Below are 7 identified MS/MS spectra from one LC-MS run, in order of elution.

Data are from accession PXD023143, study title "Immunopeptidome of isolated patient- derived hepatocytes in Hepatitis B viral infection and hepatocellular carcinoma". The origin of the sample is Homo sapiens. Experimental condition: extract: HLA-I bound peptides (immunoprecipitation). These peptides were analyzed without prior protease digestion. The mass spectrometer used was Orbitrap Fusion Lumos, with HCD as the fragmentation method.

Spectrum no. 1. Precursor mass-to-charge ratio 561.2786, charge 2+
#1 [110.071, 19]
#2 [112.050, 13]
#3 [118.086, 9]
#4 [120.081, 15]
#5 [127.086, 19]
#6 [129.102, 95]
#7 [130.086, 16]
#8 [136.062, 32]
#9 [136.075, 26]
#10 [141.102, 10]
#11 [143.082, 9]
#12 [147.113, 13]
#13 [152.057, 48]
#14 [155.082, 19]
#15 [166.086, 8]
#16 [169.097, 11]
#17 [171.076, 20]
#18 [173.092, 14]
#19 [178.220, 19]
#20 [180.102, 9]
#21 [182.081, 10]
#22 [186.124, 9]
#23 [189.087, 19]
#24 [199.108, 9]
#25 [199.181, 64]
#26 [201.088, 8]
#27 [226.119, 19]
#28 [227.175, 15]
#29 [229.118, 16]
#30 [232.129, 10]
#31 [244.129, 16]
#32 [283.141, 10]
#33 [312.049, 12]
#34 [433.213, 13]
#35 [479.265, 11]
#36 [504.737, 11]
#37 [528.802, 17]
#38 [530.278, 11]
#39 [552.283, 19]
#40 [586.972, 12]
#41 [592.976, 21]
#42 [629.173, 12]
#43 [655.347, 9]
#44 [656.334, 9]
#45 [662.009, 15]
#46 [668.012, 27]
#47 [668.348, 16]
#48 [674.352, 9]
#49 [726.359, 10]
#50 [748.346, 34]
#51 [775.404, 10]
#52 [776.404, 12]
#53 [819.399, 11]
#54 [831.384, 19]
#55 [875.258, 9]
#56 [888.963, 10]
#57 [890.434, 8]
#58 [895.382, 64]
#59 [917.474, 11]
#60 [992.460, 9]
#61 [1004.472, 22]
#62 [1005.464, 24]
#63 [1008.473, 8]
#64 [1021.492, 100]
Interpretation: ILM(ox)GDKSENV (99%)
Error: -0.7 ppm
Explained intensity: 23%
Backbone bonds with an ion: 6 of 9
Neutral mass: 1120.543 Da
Residues whose order the peaks leave open: G4-K6, S7-E8
Explained peaks: 118.086 y1+; 199.181 a2+; 227.175 b2+; 232.129 y2+; 504.737 y9++; 674.352 b6+; 748.346 y7+; 831.384 y8-CH4SO+; 890.434 b8+; 895.382 y8+; 1004.472 b9+; 1008.473 y9+

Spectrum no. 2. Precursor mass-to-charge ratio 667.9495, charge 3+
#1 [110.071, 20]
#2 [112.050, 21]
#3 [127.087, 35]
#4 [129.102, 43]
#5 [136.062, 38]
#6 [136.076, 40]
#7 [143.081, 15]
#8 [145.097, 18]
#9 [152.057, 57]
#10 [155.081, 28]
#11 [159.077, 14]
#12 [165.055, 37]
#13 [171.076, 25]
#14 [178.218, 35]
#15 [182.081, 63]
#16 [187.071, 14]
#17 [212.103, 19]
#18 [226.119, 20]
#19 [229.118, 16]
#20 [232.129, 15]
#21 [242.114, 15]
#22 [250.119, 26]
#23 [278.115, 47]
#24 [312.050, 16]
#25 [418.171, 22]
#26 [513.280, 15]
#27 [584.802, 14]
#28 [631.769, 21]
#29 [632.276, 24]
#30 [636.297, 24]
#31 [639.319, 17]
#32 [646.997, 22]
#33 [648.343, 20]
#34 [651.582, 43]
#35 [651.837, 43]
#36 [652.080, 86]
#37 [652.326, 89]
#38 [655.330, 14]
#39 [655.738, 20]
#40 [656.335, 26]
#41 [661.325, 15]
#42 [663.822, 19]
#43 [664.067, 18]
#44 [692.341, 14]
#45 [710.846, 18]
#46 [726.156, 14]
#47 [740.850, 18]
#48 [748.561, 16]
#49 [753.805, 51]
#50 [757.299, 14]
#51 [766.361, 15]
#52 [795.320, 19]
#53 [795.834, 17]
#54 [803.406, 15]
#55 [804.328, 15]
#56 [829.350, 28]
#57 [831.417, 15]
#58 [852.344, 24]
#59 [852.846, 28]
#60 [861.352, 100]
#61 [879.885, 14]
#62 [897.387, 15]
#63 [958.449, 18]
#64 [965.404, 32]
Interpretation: SDSERKM(ox)DPAEEDTNVY (90%)
Error: -0.1 ppm
Explained intensity: 24%
Backbone bonds with an ion: 6 of 16
Neutral mass: 2000.827 Da
Residues whose order the peaks leave open: S1-D8, P9-E11, E12-D13
Explained peaks: 136.076 imm Y; 182.081 y1+; 631.769 b11++; 632.276 b11++ isotope; 753.805 b13++; 795.320 b14-H2O++; 804.328 b14++; 852.344 b15-H2O++; 852.846 b15-H2O++ isotope; 861.352 b15++; 965.404 b8+

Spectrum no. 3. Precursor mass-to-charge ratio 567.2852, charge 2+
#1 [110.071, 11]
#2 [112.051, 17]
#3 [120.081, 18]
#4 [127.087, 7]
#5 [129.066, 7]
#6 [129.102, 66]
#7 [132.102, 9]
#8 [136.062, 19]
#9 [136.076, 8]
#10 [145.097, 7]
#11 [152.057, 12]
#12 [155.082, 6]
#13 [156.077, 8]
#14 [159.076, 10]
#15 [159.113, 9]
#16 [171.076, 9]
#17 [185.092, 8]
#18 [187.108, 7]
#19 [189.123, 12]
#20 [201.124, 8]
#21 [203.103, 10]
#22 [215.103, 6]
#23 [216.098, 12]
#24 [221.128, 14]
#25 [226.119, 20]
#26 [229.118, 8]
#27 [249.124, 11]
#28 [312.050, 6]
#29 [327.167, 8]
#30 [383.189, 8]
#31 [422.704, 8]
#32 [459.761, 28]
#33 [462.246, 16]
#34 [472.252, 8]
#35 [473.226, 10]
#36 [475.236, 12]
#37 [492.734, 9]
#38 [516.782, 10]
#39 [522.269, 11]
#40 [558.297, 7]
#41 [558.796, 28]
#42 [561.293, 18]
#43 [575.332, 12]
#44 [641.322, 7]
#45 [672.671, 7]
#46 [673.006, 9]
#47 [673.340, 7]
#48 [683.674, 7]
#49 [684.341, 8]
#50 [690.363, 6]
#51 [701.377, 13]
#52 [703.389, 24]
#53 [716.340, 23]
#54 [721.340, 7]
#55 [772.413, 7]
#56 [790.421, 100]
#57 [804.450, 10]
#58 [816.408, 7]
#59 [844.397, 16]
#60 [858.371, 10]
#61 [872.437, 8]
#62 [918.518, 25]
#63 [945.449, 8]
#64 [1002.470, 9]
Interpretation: SVREPM(ox)QTGI (90%)
Error: +1.0 ppm
Explained intensity: 16%
Backbone bonds with an ion: 6 of 9
Neutral mass: 1132.556 Da
Residues whose order the peaks leave open: S1-V2, R3-E4, P5-M6
Explained peaks: 132.102 y1+; 159.113 a2+; 187.108 b2+; 189.123 y2+; 422.704 b7++; 472.252 b4+; 473.226 b8++; 492.734 b9-H2O++; 716.340 b6+; 816.408 a7+; 844.397 b7+; 945.449 b8+; 1002.470 b9+
Likely co-fragmented peptide: TNKSQIRTW/2 at m/z 567.31, with 216.098 b2+; 462.246 y3+; 575.332 y4+; 703.389 y5+; 790.421 y6+; 918.518 y7+

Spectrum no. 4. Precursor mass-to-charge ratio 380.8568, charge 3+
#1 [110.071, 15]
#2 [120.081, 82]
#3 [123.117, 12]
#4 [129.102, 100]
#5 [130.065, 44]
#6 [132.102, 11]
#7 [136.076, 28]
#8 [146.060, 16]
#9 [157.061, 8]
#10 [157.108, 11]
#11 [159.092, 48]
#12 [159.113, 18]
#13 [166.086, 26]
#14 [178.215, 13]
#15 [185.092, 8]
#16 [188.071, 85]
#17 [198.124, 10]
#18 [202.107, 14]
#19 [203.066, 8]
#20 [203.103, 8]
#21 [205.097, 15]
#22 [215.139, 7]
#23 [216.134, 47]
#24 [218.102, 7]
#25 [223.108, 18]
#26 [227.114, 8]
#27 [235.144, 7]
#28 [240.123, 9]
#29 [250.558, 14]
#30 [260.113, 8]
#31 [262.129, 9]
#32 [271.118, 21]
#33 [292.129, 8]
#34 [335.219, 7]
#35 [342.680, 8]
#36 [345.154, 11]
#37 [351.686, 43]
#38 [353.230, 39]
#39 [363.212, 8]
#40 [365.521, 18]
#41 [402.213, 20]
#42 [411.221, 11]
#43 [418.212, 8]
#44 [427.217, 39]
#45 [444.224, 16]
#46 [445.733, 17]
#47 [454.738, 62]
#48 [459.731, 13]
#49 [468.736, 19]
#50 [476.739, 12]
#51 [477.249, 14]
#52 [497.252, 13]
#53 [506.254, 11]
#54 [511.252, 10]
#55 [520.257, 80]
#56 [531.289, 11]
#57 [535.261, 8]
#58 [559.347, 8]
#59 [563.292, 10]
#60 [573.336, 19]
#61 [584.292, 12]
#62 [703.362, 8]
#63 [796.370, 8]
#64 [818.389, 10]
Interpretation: TSRSNRFSW (99%)
Error: +1.2 ppm
Explained intensity: 26%
Backbone bonds with an ion: 6 of 8
Neutral mass: 1139.549 Da
Residues whose order the peaks leave open: S4-R6
Explained peaks: 120.081 imm F; 159.092 imm W; 205.097 y1+; 292.129 y2+; 342.680 b6-H2O++; 351.686 b6++; 459.731 b8-H2O++; 468.736 b8++; 476.739 y7++; 511.252 y8-H2O++; 520.257 y8++; 796.370 y6+

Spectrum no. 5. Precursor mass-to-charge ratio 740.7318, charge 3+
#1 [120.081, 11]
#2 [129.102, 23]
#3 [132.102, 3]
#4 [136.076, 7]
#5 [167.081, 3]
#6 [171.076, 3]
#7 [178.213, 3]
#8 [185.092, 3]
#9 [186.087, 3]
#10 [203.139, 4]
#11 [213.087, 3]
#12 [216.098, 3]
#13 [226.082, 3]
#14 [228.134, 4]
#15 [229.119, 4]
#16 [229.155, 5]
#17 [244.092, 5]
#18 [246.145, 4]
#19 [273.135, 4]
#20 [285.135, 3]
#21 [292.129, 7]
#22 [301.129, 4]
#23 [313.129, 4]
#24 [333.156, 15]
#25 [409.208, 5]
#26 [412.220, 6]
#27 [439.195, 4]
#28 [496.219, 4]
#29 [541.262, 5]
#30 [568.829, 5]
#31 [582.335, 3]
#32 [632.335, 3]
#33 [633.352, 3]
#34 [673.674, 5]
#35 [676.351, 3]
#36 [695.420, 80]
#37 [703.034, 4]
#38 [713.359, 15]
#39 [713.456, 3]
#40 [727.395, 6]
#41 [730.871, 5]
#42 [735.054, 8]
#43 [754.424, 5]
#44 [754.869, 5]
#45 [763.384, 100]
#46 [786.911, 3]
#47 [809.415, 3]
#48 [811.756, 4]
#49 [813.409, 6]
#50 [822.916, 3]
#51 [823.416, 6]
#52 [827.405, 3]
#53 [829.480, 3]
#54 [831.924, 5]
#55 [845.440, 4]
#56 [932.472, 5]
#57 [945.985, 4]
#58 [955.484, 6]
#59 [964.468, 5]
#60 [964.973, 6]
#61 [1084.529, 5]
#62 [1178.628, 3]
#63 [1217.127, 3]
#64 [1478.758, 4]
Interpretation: RQEIADIEEGRIDPRVNPL (90%)
Error: +3.5 ppm
Explained intensity: 51%
Backbone bonds with an ion: 6 of 18
Neutral mass: 2219.174 Da
Residues whose order the peaks leave open: R1-D6, I7-E8, G10-D13, P14-N17
Explained peaks: 132.102 y1+; 185.092 internal DP-CO; 213.087 internal DP; 229.119 internal DI; 229.155 y2+; 568.829 y10++; 633.352 y11++; 695.420 y6+; 713.359 b6+; 735.054 precursor-NH3+++; 754.869 b13-NH3++; 763.384 b13++; 809.415 b7-NH3+; 955.484 b8+; 1084.529 b9+

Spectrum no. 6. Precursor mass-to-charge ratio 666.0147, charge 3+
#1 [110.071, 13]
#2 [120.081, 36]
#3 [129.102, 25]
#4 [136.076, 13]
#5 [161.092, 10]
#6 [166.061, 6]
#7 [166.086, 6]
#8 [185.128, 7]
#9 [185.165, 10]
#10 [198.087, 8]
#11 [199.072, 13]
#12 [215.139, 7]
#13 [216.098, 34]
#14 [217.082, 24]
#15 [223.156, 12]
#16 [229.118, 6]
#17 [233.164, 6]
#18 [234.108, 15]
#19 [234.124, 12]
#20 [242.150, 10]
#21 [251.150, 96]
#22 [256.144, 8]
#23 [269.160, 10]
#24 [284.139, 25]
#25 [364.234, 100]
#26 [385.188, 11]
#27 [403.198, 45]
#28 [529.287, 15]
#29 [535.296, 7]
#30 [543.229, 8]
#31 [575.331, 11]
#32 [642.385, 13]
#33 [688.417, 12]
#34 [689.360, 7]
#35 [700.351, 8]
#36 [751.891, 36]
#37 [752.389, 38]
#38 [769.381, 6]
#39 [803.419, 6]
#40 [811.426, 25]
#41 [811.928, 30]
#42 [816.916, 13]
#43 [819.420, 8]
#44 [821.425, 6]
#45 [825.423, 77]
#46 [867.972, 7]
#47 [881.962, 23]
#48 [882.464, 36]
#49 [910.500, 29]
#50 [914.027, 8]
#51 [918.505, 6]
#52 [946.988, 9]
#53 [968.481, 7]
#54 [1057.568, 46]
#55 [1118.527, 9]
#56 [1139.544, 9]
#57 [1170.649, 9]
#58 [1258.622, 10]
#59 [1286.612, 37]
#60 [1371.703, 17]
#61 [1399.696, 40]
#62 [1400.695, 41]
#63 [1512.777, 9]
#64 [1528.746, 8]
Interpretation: LHLPNLTEEQRNGFIQS (99%)
Error: +2.4 ppm
Explained intensity: 48%
Backbone bonds with an ion: 9 of 16
Neutral mass: 1995.022 Da
Residues whose order the peaks leave open: L1-H2, P4-N5, T7-E8, E9-Q10, R11-G13, Q16-S17
Explained peaks: 110.071 imm H; 120.081 imm F; 215.139 internal LT; 216.098 y2-H2O+; 217.082 y2-NH3+; 223.156 a2+; 234.108 y2+; 242.150 internal IQ; 251.150 b2+; 364.234 b3+; 575.331 b5+; 688.417 b6+; 751.891 b13++; 752.389 b13++ isotope; 803.419 y7-H2O+; 821.425 y7+; 825.423 b14++; 881.962 b15++; 882.464 b15++ isotope; 918.505 b8+

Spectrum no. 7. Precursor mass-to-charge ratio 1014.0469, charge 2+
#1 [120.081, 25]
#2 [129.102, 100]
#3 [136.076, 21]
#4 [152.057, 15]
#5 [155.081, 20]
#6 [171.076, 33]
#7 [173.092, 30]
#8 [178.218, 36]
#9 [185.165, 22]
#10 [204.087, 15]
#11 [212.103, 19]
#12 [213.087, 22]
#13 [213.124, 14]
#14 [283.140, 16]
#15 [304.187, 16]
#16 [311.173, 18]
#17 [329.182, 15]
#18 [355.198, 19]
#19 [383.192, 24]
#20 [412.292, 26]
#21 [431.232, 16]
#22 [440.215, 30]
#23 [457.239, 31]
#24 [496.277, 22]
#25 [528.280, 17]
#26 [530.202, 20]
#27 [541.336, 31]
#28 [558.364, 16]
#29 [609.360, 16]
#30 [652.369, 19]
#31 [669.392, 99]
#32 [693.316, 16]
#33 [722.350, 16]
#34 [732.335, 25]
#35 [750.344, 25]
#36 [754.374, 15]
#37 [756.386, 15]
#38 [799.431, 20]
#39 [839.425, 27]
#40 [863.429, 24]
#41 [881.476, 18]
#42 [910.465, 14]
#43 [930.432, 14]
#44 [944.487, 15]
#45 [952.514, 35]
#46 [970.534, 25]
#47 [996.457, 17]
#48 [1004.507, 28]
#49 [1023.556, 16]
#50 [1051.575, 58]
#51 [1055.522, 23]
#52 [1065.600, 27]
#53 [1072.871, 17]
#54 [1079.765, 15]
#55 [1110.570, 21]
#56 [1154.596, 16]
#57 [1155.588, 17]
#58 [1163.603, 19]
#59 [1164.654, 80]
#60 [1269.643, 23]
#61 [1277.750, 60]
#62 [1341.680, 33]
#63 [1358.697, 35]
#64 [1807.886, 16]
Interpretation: VIKAEQPDGLILGM(ox)GGQTAL (90%)
Error: +1.2 ppm
Explained intensity: 46%
Backbone bonds with an ion: 9 of 19
Neutral mass: 2026.079 Da
Residues whose order the peaks leave open: V1-A4, P7-D8, G9-L10, M14-Q17, T18-L20
Explained peaks: 185.165 a2+; 304.187 y3+; 311.173 internal KAE-H2O; 329.182 internal KAE; 383.192 internal PDGL; 412.292 b4+; 431.232 internal ILGM(ox); 457.239 internal KAEQ; 496.277 internal PDGLI; 528.280 y6-H2O+; 541.336 b5+; 609.360 internal PDGLIL; 652.369 b6-NH3+; 669.392 b6+; 693.316 y7+; 732.335 y8-H2O+; 750.344 y8+; 799.431 y9-CH4SO+; 863.429 y9+; 881.476 b8+; 1051.575 b10+; 1164.654 b11+; 1277.750 b12+; 1341.680 y14-NH3+; 1358.697 y14+